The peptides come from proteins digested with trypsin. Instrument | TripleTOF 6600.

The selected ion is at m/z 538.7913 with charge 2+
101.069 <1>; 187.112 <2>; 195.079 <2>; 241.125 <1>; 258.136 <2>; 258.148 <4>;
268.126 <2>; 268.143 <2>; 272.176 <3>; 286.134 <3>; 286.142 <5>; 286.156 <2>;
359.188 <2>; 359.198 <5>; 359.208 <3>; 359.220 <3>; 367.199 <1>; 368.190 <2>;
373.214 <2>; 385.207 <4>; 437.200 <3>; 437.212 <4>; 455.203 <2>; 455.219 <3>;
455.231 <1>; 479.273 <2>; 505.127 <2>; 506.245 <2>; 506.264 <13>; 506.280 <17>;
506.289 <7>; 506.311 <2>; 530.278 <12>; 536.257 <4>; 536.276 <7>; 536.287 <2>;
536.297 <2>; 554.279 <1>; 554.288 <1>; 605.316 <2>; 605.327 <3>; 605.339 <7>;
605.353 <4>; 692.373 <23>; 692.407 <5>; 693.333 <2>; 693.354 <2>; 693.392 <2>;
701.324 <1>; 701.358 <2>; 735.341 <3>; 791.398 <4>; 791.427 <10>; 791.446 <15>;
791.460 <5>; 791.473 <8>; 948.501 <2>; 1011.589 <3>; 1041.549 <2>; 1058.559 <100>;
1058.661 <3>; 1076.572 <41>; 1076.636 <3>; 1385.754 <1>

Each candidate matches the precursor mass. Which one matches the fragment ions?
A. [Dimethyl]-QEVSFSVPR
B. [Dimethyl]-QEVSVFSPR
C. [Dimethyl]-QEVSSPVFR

[Dimethyl]-QEVSVFSPR, labeled B.

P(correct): 90%
Explained peaks: 692.37 y6, 506.28 y4, 791.45 y7, 530.28 prec-NH3++, 605.34 y5, 286.14 b2, 258.15 a2, 385.21 b3, 455.22 b4-NH3, 359.21 y3, 272.18 y2, 268.13 b2-H2O, 368.19 b3-NH3, 701.36 b6-NH3, 367.20 b3-H2O, 554.28 b5-NH3